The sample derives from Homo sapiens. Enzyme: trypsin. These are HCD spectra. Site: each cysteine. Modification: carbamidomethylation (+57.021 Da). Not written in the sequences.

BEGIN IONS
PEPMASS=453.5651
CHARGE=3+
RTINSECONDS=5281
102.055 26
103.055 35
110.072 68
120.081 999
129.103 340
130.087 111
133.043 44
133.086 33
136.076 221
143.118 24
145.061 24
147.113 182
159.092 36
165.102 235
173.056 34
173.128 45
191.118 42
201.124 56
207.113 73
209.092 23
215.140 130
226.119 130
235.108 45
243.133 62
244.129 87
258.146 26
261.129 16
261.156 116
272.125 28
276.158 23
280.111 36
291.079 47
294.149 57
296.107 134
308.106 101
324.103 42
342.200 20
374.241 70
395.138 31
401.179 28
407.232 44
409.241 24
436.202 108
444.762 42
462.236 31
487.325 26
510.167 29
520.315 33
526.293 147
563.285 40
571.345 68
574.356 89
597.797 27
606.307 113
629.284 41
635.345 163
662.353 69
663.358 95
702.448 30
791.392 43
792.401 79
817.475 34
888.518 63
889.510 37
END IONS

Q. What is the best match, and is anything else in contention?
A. FCYADKSLLNK, probability 99%

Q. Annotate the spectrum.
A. Imm-F (120.081), y1-18 (129.103), y1-17 (130.087), Imm-C(cam) (133.043), Imm-Y (136.076), y1 (147.113), int. SL-28 (173.128), int. SL (201.124), int. YA-28 (207.113), int. YA (235.108), y2-17 (244.129), y2 (261.156), a2 (280.111), int. CY-28 (296.107), b2 (308.106), int. CY (324.103), y3 (374.241), int. CYA (395.138), y7^2+ (409.241), y8^2+ (444.762), y4 (487.325), int. CYAD (510.167), y9^2+ (526.293), y5 (574.356), y10-17^2+ (597.797), y10^2+ (606.307), y6 (702.448), y7 (817.475), y8 (888.518)

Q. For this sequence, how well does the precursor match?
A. Error in ppm: +2.5 (calculated m/z 453.5640).

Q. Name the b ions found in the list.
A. b2.

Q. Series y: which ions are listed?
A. y1, y2, y3, y4, y5, y6, y7, y8, y9 and y10.

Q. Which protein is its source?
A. Delta-1-pyrroline-5-carboxylate dehydrogenase, mitochondrial (ALDH4A1, P30038), residues 94 to 104.